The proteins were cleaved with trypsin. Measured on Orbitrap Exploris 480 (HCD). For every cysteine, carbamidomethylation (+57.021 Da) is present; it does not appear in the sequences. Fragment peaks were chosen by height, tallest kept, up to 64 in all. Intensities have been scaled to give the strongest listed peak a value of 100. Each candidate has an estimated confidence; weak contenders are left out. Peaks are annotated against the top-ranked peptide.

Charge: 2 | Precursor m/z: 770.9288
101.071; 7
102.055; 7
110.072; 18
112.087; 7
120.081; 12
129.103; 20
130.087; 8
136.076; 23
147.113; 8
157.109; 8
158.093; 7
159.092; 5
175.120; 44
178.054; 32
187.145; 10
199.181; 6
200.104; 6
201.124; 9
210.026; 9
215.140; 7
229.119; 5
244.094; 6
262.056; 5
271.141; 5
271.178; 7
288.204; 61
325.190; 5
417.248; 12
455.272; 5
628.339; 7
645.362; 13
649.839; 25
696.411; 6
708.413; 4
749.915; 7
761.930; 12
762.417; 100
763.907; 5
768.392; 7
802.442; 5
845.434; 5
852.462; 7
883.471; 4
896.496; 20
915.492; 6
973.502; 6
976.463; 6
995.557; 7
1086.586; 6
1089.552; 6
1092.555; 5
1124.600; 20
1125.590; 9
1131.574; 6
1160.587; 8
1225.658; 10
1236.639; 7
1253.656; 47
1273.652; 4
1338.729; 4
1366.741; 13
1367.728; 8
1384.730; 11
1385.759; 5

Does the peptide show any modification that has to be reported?
Negative.

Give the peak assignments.
  101.071 imm Q
  102.055 imm E
  112.087 imm R-17
  157.109 y1-18
  158.093 y1-17
  175.120 y1
  200.104 QA internal
  201.124 EV-28 internal
  229.119 EV internal
  271.178 y2-17
  288.204 y2
  417.248 y3
  455.272 b4
  628.339 y5-17
  645.362 y5
  696.411 b6
  761.930 precursor-18^2
  762.417 precursor-17^2
  845.434 y7
  896.496 b8
  973.502 y8
  995.557 b9
  1086.586 y9
  1124.600 b10
  1225.658 a11
  1236.639 b11-17
  1253.656 b11
  1366.741 b12
  1367.728 y12-17
  1384.730 y12

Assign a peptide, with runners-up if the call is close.
#1 RANLLQAEVEELR, firm, 99%

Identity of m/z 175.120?
It is y1 at m/z 175.120: the last residue (R), charge 1+.